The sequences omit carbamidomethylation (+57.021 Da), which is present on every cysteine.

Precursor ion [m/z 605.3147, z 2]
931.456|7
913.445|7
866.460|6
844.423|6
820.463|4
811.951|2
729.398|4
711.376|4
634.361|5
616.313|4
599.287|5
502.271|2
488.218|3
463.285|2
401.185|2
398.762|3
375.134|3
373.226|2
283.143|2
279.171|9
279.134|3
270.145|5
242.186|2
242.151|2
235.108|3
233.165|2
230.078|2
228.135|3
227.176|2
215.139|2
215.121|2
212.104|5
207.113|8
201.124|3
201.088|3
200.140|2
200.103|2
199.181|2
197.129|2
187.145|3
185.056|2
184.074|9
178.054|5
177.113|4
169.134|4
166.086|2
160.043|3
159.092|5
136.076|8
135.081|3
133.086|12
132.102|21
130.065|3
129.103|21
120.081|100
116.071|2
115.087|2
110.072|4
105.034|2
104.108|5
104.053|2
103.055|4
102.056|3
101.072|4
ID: KLMENIDSFL
Estimated confidence: near certain, 99%
Lower-ranked matches: none in contention
Elemental formula: C54H88N12O17S | Calculated monoisotopic mass: 1208.6111 Da | Error: +3.1 ppm | Backbone bonds with an ion: 8 of 9 | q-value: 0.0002 | Precursor neutral mass: 1208.615 Da | Residues the ladder does not order: K1-L2
Fragment matches:
imm. F: 120.081
y1: 132.102
y2: 279.171
SF-CO internal: 207.113
b8: 931.456
b8-H2O: 913.445
b7: 844.423
b5-NH3: 599.287
b5: 616.313
b6: 729.398
SF internal: 235.108
imm. E: 102.056
MEN internal: 375.134
NI internal: 228.135
LMEN internal: 488.218
imm. M: 104.053
b4: 502.271
NI-CO internal: 200.140
b3: 373.226
b2: 242.186

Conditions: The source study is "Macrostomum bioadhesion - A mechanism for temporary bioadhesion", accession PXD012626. In terms of species, the sample is from Macrostomum lignano. Experimental condition: strain: DV1; material: tail tissue; extract: deglycosylated. enzyme=Lys-N. Instrument = Q Exactive; fragmentation = HCD.